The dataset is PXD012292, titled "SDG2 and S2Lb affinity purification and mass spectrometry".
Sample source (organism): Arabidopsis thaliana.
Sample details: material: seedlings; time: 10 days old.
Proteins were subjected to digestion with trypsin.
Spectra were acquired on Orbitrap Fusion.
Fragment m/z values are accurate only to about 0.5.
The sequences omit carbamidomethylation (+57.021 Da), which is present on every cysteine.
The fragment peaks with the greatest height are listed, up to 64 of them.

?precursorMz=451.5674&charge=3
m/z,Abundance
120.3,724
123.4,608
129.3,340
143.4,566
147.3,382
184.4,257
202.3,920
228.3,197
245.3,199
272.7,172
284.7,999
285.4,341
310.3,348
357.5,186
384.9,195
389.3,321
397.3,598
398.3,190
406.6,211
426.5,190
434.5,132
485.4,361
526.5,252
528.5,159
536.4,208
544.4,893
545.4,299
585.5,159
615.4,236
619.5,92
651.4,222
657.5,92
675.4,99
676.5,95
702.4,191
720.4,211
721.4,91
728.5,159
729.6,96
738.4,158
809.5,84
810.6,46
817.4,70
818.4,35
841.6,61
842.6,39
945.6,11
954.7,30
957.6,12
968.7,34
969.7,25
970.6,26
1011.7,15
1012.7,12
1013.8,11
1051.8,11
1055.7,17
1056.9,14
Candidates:
1. KFIFDSAFSYK [99%]
Chemical formula: C67H93N13O17
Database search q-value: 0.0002
Stretches of unproven order: K1-I3
Ions assigned: imm(F) = 120.3, y1 = 147.3, y4++ = 272.7, y2 = 310.3, b3 = 389.3, y3 = 397.3, y3 isotope = 398.3, b4 = 536.4, y4 = 544.4, y4 isotope = 545.4, y5 = 615.4, b5 = 651.4, y6 = 702.4, b6-H2O = 720.4, b6-H2O isotope = 721.4, b6 = 738.4, b7 = 809.5, b7 isotope = 810.6, y7 = 817.4, y7 isotope = 818.4